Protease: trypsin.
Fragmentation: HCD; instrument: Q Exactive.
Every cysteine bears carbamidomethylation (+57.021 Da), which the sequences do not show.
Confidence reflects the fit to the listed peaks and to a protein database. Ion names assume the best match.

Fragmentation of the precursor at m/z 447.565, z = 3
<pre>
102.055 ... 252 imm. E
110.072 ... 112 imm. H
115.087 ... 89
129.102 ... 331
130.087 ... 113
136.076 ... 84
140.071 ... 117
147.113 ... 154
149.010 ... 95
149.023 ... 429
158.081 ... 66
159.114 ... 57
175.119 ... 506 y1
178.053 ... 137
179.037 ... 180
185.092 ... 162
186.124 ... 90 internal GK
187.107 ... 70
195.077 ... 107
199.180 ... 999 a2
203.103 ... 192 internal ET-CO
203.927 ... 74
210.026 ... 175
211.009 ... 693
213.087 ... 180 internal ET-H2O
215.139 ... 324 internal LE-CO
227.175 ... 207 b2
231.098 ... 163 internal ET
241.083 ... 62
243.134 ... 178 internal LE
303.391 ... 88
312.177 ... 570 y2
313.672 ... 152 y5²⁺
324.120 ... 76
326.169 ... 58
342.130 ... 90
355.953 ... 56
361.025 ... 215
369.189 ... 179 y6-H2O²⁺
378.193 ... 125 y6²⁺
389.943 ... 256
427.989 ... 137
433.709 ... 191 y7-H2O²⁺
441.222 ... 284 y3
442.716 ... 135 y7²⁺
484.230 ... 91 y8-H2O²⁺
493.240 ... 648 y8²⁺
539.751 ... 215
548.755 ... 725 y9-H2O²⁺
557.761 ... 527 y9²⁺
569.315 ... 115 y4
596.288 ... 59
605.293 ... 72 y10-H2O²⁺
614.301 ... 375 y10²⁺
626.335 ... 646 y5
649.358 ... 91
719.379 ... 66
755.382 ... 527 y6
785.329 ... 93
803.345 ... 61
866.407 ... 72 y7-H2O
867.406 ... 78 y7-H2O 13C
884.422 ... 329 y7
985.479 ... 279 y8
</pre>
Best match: LLETEEGKEHR
Est. probability: 99%
PTMs: none
Chemical formula: C56H93N17O21
Theoretical neutral mass: 1339.6732 Da
Matched intensity: 66%
Backbone bonds with an ion: 10 of 10
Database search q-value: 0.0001
Order taken from the database: none